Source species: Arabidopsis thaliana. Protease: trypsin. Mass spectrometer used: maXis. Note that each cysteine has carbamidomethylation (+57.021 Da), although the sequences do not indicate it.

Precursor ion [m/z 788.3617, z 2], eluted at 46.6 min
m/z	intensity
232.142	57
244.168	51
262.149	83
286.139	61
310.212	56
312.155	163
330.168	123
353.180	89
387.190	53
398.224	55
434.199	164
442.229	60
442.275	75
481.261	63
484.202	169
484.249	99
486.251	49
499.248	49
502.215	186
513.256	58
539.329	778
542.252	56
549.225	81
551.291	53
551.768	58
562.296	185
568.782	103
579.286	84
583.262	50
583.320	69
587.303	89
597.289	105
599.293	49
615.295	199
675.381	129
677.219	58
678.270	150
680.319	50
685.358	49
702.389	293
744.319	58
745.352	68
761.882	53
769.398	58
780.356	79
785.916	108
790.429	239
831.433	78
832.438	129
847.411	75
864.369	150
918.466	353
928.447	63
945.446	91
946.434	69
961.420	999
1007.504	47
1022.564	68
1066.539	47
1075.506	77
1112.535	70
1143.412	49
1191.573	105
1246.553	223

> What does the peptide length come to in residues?
Residue count: 15.

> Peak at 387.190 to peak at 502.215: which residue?
Between the peaks lies a gap of 115.025, matching aspartate (D), for which the residue mass is 115.027.

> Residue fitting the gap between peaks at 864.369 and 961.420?
Gap 97.051: proline (P), residue mass 97.053.

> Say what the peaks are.
y2: 262.15
int IGD: 286.14
b3-H2O: 312.16
b3: 330.17
b4: 387.19
y4: 434.20
b5-H2O: 484.20
b5: 502.22
y5: 549.23
a6: 587.30
b6-H2O: 597.29
b6: 615.30
y6: 678.27
y13++: 680.32
y8: 864.37
y9: 961.42
y12: 1246.55

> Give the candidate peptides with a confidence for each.
  DTIGDLPSVEN[+0.9840]GDSR [99%]

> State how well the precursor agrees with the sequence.
The error is +1.8 ppm relative to the theoretical m/z of 788.3603.

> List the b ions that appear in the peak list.
b3, b4, b5 and b6.

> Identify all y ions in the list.
y2, y4, y5, y6, y8, y9, y12 and y13.

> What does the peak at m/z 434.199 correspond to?
At m/z 434.199 the ion is y4, which denotes the last 4 residues (GDSR), charge 1+.